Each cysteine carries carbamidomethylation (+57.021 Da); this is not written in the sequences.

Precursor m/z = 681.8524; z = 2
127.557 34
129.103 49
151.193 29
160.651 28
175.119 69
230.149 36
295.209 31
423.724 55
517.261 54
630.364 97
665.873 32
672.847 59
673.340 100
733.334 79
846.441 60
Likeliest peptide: TKTADTDEGLRR (confidence 90%)
Mods: none
Precursor mass error: +0.3 ppm
Share of listed intensity explained: 75%
Bonds covered: 4 of 11
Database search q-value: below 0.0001
From protein: acetyl-CoA C-acetyltransferase (BATR1942_10390, A0ABM5LYN8)
Location: 211-222
Order not shown by the fragments: T1-K2, T3-D5, T6-D7, E8-R11
Assignments: 673.340 is parent-NH3++, 630.364 is y5+, 733.334 is b7+, 175.119 is y1+, 846.441 is y7+, 672.847 is parent-H2O++, 423.724 is y7++, 517.261 is b5+, 230.149 is b2+

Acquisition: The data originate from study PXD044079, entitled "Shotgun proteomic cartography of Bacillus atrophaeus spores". The analysed material came from Bacillus atrophaeus ATCC 9372. Sample details: strain: ATCC 9372; material: spores; extract: SDS-PAGE single band, trypsin digest. Proteolysis: trypsin. Measured on Q Exactive HF.